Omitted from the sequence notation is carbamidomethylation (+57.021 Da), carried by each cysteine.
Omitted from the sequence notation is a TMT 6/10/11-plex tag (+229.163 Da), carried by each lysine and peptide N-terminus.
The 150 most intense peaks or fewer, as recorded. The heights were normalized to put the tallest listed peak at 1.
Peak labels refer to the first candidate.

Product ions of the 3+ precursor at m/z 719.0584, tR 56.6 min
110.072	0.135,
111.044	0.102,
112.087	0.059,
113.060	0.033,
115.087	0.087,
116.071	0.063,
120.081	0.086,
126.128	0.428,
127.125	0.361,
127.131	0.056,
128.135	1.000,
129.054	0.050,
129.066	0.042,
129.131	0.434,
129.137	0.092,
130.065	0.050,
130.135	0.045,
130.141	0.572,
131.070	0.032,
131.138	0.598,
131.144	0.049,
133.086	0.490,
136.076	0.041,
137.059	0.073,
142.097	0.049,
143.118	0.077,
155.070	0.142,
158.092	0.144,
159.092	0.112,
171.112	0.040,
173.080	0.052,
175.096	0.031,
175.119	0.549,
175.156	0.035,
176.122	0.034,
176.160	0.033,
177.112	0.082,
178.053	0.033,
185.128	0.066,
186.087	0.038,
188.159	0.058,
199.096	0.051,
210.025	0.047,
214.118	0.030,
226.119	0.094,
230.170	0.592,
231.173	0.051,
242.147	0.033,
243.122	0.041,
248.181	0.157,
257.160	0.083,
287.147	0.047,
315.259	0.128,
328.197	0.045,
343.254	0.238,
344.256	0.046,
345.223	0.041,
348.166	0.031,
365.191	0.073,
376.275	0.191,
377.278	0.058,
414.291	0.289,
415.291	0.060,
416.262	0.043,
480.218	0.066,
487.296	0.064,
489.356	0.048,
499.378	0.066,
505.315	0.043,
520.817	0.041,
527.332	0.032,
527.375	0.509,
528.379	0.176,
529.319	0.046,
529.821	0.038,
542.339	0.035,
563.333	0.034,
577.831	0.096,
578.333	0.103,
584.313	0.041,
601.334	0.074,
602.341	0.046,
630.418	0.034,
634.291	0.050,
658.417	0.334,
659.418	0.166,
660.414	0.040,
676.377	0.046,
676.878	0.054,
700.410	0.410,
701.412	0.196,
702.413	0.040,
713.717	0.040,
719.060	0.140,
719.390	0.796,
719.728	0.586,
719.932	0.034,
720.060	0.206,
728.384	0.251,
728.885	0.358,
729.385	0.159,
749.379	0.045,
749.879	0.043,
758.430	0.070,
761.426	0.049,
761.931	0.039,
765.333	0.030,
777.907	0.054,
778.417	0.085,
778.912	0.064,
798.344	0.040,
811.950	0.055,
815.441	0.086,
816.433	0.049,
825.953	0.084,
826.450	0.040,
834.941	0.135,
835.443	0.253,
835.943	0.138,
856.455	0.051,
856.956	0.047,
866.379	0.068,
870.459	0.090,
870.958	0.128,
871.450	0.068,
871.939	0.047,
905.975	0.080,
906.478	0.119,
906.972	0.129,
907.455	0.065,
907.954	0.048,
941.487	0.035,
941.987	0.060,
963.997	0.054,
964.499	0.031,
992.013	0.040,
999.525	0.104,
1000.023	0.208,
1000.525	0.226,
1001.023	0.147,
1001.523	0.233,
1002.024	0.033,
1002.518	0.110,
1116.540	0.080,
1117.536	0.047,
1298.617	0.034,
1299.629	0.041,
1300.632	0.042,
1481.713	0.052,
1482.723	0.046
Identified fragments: 175.119 (y1 +R) | 345.223 (y3 +AV) | 416.262 (y4 +A) | 487.296 (y5 +A) | 601.334 (y6 +N) | 700.410 (y7 +V) | 815.441 (y8 +D) | 1001.523 (y9 +W) | 1116.540 (y10 +D) | 749.379 (y13^2 +PQR) | 343.254 (b1 +L) | 414.291 (b2 +A) | 527.375 (b3 +L) | 658.417 (b4 +M) | 577.831 (b8^2) | 728.384 (b10^2 +WD) | 834.941 (b12^2 +VN) | 870.459 (b13^2 +A) | 905.975 (b14^2 +A) | 941.487 (b15^2 +A) | 158.092 (y1-NH3) | 257.160 (y2-NH3) | 328.197 (y3-NH3) | 584.313 (y6-NH3) | 315.259 (a1) | 499.378 (a3) | 630.418 (a4) | 719.060 (prec^3) | 143.118 (int. AV-CO) | 171.112 (int. AV) | 185.128 (int. AL) | 186.087 (int. NA) | 214.118 (int. VN) | 226.119 (int. PQ) | 112.087 (Imm-R-NH3) | 159.092 (Imm-W) | 230.170 (intact tag) | 126.128 (tag reporter) | 127.125 (tag reporter) | 127.131 (tag reporter) | 128.135 (tag reporter) | 129.131 (tag reporter) | 129.137 (tag reporter) | 130.135 (tag reporter) | 130.141 (tag reporter) | 131.138 (tag reporter) | 131.144 (tag reporter) | 176.122 (y1 M+1) | 231.173 (intact tag M+1) | 344.256 (b1 M+1) | 415.291 (b2 M+1) | 528.379 (b3 M+1) | 578.333 (b8^2 M+1) | 602.341 (y6 M+1) | 659.418 (b4 M+1) | 701.412 (y7 M+1) | 702.413 (y7 M+2) | 728.885 (b10^2 M+1) | 729.385 (b10^2 M+2) | 749.879 (y13^2 M+1) | 835.443 (b12^2 M+1) | 835.943 (b12^2 M+2) | 870.958 (b13^2 M+1) | 906.478 (b14^2 M+1) | 906.972 (b14^2 M+2) | 941.987 (b15^2 M+1) | 1002.518 (y9 M+1) | 1117.536 (y10 M+1)
Likeliest peptide: LALMPQRDWDVNAAAVR 0.99
Molecular formula: C92[13C]4H156N27[15N]O26S
Explained intensity: 63%
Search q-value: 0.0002
Precursor neutral mass: 2154.153 Da
Stretches of unproven order: P5-R7

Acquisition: The protease here was trypsin.